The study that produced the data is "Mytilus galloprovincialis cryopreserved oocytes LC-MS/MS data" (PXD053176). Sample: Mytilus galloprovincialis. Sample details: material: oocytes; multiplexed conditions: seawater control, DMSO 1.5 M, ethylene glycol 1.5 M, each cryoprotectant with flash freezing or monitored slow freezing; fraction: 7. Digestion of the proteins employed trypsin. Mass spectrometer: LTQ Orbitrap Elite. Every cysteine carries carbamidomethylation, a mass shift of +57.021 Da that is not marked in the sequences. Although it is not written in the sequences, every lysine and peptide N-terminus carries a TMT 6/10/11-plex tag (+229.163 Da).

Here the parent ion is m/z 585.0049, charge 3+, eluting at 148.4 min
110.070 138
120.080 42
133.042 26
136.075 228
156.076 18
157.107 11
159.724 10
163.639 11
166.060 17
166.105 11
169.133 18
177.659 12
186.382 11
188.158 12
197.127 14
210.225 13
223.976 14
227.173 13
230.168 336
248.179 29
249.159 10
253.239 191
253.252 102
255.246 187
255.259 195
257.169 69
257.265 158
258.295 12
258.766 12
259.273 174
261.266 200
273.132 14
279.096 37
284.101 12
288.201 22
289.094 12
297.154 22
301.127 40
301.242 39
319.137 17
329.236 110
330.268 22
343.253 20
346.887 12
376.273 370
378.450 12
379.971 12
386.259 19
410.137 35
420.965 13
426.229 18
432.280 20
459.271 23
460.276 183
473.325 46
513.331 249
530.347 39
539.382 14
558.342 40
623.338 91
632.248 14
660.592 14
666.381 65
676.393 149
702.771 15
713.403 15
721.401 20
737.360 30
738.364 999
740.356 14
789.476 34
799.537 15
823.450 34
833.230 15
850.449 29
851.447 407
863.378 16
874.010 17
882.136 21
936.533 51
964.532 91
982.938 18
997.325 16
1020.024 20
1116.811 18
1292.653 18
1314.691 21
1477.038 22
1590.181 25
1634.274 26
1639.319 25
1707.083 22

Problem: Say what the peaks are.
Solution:
110.07,immonium H
136.08,immonium Y
227.17,internal LL
230.17,whole tag
257.17,y2^2
273.13,internal YH-28
279.10,internal YD
301.13,internal YH
301.24,a1
329.24,b1
376.27,y1
410.14,internal MYD
432.28,a2
460.28,b2
513.33,y2
623.34,b3
676.39,y3
738.36,b4
789.48,y4
823.45,a5
851.45,b5
936.53,a6
964.53,b6

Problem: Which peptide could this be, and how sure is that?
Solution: {"VMYDLLLYHK": "almost certain, 99%"}